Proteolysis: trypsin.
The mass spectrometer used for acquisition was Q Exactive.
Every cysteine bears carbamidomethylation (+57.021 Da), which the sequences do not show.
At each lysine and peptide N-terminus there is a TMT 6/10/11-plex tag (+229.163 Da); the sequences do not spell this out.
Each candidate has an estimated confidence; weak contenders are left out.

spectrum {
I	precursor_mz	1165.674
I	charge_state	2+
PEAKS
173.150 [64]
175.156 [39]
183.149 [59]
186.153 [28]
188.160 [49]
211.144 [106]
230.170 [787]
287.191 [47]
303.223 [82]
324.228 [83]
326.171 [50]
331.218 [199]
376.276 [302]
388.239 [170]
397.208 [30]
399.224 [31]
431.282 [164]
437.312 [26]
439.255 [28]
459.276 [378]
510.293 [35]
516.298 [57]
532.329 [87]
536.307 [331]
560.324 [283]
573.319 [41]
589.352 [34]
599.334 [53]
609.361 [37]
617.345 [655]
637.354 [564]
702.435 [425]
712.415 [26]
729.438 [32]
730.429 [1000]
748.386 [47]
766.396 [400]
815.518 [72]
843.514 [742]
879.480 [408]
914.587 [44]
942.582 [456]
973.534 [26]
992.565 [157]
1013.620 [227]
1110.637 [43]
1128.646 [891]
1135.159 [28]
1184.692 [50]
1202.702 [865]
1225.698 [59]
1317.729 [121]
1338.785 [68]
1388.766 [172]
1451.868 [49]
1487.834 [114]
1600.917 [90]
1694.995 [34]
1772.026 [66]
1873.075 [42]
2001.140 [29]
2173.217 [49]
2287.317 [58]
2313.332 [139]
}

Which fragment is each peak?
376.276: y1
536.307: y2
637.354: y3
766.396: y4
879.480: y5
992.565: y6
1202.702: y8
1317.729: y9
1388.766: y10
1487.834: y11
1600.917: y12
331.218: b1
388.239: b2
459.276: b3
560.324: b4
617.345: b5
730.429: b6
843.514: b7
942.582: b8
1013.620: b9
1128.646: b10
1225.698: b11
1338.785: b12
1451.868: b13
748.386: y4-H2O
1184.692: y8-H2O
599.334: b5-H2O
712.415: b6-H2O
1110.637: b10-H2O
303.223: a1
431.282: a3
532.329: a4
589.352: a5
702.435: a6
815.518: a7
914.587: a8
183.149: int PL-CO
211.144: int PL
324.228: int PLI
326.171: int DPL
397.208: int ADPL
399.224: int IVAD
437.312: int PLII
439.255: int DPLI
230.170: intact tag

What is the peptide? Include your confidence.
TGATGIIVADPLIIETCK - 99%

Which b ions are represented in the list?
b1, b2, b3, b4, b5, b6, b7, b8, b9, b10, b11, b12 and b13.

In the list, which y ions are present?
y1, y2, y3, y4, y5, y6, y8, y9, y10, y11 and y12.

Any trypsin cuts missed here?
None were missed.

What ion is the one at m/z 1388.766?
The peak at m/z 1388.766 is assigned to y10, which represents the last 10 residues (ADPLIIETCK), charge 1+.